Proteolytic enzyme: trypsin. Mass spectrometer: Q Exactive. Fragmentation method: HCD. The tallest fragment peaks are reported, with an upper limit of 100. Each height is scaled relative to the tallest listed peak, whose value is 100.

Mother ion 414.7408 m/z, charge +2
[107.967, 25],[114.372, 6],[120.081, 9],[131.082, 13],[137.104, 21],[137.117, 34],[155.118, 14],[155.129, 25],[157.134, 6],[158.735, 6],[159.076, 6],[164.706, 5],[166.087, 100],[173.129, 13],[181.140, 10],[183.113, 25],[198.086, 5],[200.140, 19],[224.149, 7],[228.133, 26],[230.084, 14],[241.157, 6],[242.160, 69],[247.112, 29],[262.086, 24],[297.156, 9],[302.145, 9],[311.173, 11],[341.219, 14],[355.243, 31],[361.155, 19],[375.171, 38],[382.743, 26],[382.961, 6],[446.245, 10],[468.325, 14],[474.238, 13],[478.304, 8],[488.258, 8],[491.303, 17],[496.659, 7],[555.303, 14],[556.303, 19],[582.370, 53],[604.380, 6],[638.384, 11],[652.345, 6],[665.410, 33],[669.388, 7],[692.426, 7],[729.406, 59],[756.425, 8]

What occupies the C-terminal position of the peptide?
Lysine, i.e. K.

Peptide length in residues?
The peptide is 7 residues long.

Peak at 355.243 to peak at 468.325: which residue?
The peaks are 113.082 apart, matching leucine or isoleucine (L/I) with residue mass 113.084.

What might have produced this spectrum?
VM[Oxidation]NLISK[Label:13C(6)15N(2)] (very strong, 99%)

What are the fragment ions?
137.117 y1-H2O, 155.129 y1, 183.113 b2-CH4SO, 224.149 y2-H2O, 242.160 y2, 247.112 b2, 297.156 b3-CH4SO, 341.219 internal-NLI, 355.243 y3, 361.155 b3, 375.171 internal-M[Oxidation]NL, 382.743 precursor-CH4SO++, 446.245 a4, 468.325 y4, 474.238 b4, 488.258 internal-M[Oxidation]NLI, 582.370 y5, 665.410 y6-CH4SO, 729.406 y6

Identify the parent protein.
Putative protein FAM10A5 (ST13P5, Q8NFI4), residues 354 to 360; the same sequence is also encoded elsewhere (other genes: 1).